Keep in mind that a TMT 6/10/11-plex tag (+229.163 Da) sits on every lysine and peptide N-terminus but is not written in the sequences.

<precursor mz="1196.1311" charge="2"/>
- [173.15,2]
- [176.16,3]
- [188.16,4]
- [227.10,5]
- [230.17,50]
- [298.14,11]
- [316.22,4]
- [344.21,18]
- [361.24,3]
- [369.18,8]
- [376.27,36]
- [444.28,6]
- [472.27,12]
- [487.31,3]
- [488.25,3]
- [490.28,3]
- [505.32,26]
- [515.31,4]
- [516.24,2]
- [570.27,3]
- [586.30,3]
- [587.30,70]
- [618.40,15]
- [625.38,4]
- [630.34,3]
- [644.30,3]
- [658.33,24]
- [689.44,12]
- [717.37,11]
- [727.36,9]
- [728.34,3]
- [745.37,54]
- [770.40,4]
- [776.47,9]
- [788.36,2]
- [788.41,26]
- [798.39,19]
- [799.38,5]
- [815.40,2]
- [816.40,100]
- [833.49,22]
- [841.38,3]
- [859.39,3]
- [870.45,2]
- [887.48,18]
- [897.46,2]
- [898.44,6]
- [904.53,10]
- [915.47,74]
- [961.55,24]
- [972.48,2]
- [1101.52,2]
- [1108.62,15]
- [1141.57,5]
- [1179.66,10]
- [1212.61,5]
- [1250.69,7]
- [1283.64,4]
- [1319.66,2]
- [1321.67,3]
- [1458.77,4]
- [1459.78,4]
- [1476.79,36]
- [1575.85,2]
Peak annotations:
- 227.10: internal PE
- 230.17: whole tag
- 298.14: internal PEA
- 316.22: a1
- 344.21: b1
- 369.18: internal PEAA
- 376.27: y1
- 444.28: a2
- 472.27: b2
- 487.31: y2-H2O
- 505.32: y2
- 516.24: internal PEAAF
- 570.27: b3-NH3
- 587.30: b3
- 618.40: y3
- 630.34: a4
- 658.33: b4
- 689.44: y4
- 717.37: a5
- 727.36: b5-H2O
- 728.34: b5-NH3
- 745.37: b5
- 776.47: y5
- 788.41: a6
- 798.39: b6-H2O
- 799.38: b6-NH3
- 816.40: b6
- 833.49: y6
- 887.48: a7
- 897.46: b7-H2O
- 898.44: b7-NH3
- 904.53: y7
- 915.47: b7
- 961.55: y8
- 1108.62: y9
- 1141.57: b9
- 1179.66: y10
- 1212.61: b10
- 1250.69: y11
- 1283.64: b11
- 1458.77: y13-H2O
- 1459.78: y13-H2O isotope
- 1476.79: y13
- 1575.85: y14
Plausible peptides:
- NQDASAVPEAAFGAGSAIEK [0.99]
Theoretical neutral mass: 2390.2483 Da
Bonds covered: 18 of 19
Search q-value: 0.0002
Observed mass: 2390.248 Da
Order taken from the database: P8-E9

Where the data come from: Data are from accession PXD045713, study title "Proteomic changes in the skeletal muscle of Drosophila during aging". The sample was taken from Drosophila melanogaster. Conditions of this sample: run type: fraction series; strain: w1118; material: thorax (skeletal muscle), male; mixed conditions: age 1 week and 8 weeks; fraction: 8. Enzymatic digestion was performed using trypsin. The instrument in this experiment was Orbitrap Fusion; ions were fragmented by HCD.